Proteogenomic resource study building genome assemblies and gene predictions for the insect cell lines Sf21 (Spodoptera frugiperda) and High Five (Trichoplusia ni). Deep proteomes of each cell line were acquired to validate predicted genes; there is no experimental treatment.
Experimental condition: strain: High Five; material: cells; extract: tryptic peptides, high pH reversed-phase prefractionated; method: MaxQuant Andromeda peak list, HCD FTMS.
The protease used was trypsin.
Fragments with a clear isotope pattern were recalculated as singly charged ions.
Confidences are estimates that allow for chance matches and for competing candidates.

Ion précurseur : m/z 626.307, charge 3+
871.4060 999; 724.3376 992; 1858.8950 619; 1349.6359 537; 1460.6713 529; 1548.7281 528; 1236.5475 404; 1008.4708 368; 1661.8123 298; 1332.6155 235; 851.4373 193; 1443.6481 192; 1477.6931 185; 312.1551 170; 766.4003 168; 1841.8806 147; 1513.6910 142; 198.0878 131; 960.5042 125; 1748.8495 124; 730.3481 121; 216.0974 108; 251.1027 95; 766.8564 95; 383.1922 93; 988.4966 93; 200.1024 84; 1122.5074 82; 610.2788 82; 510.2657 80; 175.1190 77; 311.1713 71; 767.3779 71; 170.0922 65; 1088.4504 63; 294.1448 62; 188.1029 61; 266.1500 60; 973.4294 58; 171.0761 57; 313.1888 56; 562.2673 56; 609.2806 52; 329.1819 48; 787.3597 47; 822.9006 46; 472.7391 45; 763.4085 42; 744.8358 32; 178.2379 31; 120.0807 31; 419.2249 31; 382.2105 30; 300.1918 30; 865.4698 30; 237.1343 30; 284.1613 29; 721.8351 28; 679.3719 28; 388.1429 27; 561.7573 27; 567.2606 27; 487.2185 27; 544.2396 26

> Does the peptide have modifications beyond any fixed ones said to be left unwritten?
No, none to report.

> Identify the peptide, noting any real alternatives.
QSLAQLNNHFGGGYNTR [very strong, 99%]

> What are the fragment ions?
175.1190 = y1, 724.3376 = y7, 871.4060 = y8, 1008.4708 = y9, 1122.5074 = y10, 561.7573 = y10++, 1236.5475 = y11, 1349.6359 = y12, 1477.6931 = y13, 1548.7281 = y14, 1661.8123 = y15, 1748.8495 = y16, 216.0974 = b2, 329.1819 = b3, 1332.6155 = y12-NH3, 1460.6713 = y13-NH3, 730.3481 = y13-H2O++, 822.9006 = y15-NH3++, 198.0878 = b2-H2O, 311.1713 = b3-H2O, 312.1551 = b3-NH3, 382.2105 = b4-H2O, 383.1922 = b4-NH3, 510.2657 = b5-H2O, 851.4373 = b8-H2O, 988.4966 = b9-H2O, 188.1029 = a2, 200.1024 = int. AQ, 313.1888 = int. LAQ, 120.0807 = Imm-F

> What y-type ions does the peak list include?
y1, y7, y8, y9, y10, y11, y12, y13, y14, y15 and y16.